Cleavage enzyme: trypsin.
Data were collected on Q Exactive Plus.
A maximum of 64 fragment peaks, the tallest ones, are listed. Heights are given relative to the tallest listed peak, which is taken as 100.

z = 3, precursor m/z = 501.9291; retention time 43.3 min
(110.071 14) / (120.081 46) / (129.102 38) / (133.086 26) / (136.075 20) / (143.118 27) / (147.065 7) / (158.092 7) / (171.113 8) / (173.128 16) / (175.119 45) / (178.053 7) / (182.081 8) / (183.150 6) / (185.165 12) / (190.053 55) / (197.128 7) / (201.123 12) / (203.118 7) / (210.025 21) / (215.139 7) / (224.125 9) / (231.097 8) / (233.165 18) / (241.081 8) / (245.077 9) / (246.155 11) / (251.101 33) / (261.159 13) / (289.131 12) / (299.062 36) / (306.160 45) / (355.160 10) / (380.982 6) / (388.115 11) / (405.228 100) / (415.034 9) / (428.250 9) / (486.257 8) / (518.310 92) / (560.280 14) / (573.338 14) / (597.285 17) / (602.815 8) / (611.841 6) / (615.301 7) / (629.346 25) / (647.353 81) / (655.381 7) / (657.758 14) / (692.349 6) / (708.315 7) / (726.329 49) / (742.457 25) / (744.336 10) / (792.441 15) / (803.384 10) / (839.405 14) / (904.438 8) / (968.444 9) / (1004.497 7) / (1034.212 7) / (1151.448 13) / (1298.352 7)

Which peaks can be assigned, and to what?
175.12 [y_1], 306.16 [y_2], 405.23 [y_3], 203.12 [y_3++], 518.31 [y_4], 647.35 [y_5], 1004.50 [y_8], 615.30 [b_5], 744.34 [b_6], 158.09 [y_1-NH3], 289.13 [y_2-NH3], 629.35 [y_5-H2O], 241.08 [b_2-H2O], 597.29 [b_5-H2O], 726.33 [b_6-H2O], 839.41 [b_7-H2O], 968.44 [b_8-H2O], 231.10 [a_2], 245.08 [internal DE], 486.26 [internal ELKD]

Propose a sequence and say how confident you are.
EELKDELEIVMR
Confidence: 99%
Lower-ranked matches: nothing close

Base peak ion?
Peak m/z 405.228 -> y_3: the last 3 residues (VMR), charge 1+.

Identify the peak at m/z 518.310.
The ion y_4 gives the peak at m/z 518.310; it corresponds to the last 4 residues (IVMR), charge 1+.

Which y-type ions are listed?
y1, y2, y3, y4, y5 and y8.

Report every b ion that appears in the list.
b5 and b6.